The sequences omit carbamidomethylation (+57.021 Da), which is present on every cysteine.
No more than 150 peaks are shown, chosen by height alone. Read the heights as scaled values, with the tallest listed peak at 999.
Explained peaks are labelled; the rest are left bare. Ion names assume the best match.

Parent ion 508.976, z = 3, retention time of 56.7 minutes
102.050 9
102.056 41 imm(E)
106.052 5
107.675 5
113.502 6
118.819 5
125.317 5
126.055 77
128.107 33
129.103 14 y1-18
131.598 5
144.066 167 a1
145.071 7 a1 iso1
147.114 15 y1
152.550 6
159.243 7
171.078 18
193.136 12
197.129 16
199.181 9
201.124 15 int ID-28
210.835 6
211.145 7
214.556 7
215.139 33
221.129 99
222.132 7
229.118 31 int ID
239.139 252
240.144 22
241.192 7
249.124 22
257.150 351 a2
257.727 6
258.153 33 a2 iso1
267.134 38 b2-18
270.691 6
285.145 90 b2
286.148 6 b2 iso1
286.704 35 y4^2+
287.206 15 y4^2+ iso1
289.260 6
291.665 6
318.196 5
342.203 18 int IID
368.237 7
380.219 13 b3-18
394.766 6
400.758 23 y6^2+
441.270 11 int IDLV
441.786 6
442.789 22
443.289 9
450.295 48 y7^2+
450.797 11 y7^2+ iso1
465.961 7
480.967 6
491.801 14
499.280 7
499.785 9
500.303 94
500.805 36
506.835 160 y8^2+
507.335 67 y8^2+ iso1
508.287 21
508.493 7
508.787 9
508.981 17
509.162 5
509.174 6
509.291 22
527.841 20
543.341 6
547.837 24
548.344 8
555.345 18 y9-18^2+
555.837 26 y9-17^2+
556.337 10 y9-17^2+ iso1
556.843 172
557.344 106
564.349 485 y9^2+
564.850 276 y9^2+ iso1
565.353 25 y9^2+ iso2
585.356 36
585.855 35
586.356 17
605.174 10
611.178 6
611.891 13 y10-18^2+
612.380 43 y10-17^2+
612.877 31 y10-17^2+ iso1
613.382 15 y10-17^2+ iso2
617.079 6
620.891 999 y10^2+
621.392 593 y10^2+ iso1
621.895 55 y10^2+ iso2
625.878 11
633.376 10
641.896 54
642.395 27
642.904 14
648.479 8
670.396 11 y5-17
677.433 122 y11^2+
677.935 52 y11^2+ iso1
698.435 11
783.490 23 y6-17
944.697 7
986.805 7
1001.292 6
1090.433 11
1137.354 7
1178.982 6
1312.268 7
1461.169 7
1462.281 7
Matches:
  [+42.0106]-EIIDLVLDRIRK | firm
Molecular formula: C68H121N19O20
Monoisotopic mass: 1523.9035 Da
Share of listed intensity explained: 71%
Backbone bonds with an ion: 8 of 11
Observed mass: 1523.906 Da

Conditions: In terms of species, the sample is from Homo sapiens. Protease used: trypsin. Fragmented using HCD.